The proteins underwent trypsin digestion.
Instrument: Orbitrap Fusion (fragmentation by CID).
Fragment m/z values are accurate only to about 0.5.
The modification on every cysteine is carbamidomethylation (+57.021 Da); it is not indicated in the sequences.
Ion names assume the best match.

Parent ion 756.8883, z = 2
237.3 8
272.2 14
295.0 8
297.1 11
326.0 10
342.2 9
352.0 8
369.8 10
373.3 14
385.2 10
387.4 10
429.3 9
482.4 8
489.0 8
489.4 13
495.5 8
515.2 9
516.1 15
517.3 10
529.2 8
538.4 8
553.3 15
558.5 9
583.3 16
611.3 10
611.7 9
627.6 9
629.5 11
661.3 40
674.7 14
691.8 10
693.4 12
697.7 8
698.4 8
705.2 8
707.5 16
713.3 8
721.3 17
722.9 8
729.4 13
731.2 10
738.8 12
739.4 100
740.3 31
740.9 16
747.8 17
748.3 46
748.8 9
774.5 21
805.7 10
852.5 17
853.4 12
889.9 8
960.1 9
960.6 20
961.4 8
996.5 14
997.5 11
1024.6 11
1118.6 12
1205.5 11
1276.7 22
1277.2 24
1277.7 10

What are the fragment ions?
- 489.4: y4
- 661.3: y6
- 774.5: y7
- 960.6: y9
- 1118.6: y11
- 1276.7: y13
- 707.5: y14 2+
- 237.3: b2
- 553.3: b6
- 739.4: b8
- 852.5: b9
- 1024.6: b11
- 342.2: y3-H2O
- 698.4: y14-H2O 2+
- 748.3: parent-H2O 2+
- 740.3: b8 isotope
- 961.4: y9 isotope

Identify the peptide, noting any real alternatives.
VHASSASVLTAEGQR
Chance of being right: 0.99